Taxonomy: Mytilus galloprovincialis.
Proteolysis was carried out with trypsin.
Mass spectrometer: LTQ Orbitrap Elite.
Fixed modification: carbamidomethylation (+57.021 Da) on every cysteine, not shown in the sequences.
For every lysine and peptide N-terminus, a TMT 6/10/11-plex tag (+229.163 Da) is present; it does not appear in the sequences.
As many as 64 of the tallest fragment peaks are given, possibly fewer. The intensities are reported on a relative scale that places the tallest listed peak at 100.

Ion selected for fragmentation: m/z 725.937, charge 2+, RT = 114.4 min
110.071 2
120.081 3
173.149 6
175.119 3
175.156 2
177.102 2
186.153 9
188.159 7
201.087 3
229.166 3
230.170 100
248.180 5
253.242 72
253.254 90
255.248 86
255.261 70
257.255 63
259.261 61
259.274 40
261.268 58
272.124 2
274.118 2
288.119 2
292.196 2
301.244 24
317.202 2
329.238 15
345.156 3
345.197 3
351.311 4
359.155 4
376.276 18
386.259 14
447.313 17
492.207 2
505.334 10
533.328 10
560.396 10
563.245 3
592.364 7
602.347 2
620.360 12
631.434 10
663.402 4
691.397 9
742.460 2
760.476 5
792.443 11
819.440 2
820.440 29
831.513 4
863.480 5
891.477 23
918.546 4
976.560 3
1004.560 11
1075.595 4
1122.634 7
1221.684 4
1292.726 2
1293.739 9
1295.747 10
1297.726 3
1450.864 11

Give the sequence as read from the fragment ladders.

The neutral mass of the precursor (m/z 725.937, 2+) is 1449.859 Da.

y series read C-terminus first; origin at water plus a proton (19.018):
y1 376.276: +357.258 = K(+229.16)
y2 447.313: +71.037 = A
y3 560.396: +113.083 = L/I
y4 631.434: +71.038 = A
y5 760.476: +129.042 = E
y6 831.513: +71.037 = A
y7 918.546: +87.033 = S
y9 1122.634: +204.088 = possibly F + G (order not shown)
Whole peptide (MH+) minus the last y ion: 328.23 = V with the terminal +229.16

The b series is read from the N-terminus and starts from a proton (1.007):
b1 329.238: +328.231 = V with the terminal +229.16
b2 386.259: +57.021 = G
b3 533.328: +147.069 = F
b4 620.360: +87.032 = S
b5 691.397: +71.037 = A
b6 820.440: +129.043 = E
b7 891.477: +71.037 = A
b8 1004.560: +113.083 = L/I
b9 1075.595: +71.035 = A
What remains between the final b ion and the whole peptide (MH+, less water)? 357.26 = K(+229.16)

The peptide in the match is VGFSAEAIAK, at 1449.860 Da by calculation. Caveat: nothing in these steps tells L from I.

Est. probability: 0.99
Peak assignments: imm F = 120.081, whole tag = 230.170, internal-AEA = 272.124, internal-SAE = 288.119, a1 = 301.244, b1 = 329.238, internal-SAEA = 359.155, y1 = 376.276, b2 = 386.259, y2 = 447.313, a3 = 505.334, b3 = 533.328, y3 = 560.396, a4 = 592.364, b4-18 = 602.347, b4 = 620.360, y4 = 631.434, a5 = 663.402, b5 = 691.397, y5-18 = 742.460, y5 = 760.476, a6 = 792.443, b6 = 820.440, y6 = 831.513, a7 = 863.480, b7 = 891.477, y7 = 918.546, a8 = 976.560, b8 = 1004.560, b9 = 1075.595, y9 = 1122.634, parent = 1450.864